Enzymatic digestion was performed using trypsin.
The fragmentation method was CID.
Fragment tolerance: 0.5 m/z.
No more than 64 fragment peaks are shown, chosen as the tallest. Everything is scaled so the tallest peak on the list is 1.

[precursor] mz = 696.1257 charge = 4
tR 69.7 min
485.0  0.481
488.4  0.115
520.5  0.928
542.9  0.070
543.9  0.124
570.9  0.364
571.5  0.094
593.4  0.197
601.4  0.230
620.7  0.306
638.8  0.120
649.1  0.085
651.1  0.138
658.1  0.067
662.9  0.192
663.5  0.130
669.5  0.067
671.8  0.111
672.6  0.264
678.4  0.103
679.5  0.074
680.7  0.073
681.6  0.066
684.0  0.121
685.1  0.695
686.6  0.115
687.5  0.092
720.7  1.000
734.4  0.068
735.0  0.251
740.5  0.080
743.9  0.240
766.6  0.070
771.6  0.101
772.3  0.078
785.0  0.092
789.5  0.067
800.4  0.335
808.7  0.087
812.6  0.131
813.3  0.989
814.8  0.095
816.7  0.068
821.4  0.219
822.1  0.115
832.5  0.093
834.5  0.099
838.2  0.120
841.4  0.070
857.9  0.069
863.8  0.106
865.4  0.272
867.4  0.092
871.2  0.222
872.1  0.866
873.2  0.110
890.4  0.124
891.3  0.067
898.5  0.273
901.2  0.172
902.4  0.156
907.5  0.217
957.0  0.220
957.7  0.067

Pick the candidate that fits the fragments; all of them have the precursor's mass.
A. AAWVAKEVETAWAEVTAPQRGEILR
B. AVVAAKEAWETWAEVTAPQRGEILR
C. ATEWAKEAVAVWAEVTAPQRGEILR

Answer: B, AVVAAKEAWETWAEVTAPQRGEILR. Tally of matched b and y ions: 17 for A, 22 for B and 20 for C.

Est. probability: 99%
Peak labels: 720.7 y13 2+, 813.3 y14 2+, 520.5 y9 2+, 872.1 b16 2+, 685.1 y12 2+, 485.0 y8 2+, 570.9 y10 2+, 620.7 y11 2+, 821.4 b15 2+, 907.5 b17 2+, 671.8 b12 2+, 740.5 b8, 669.5 b7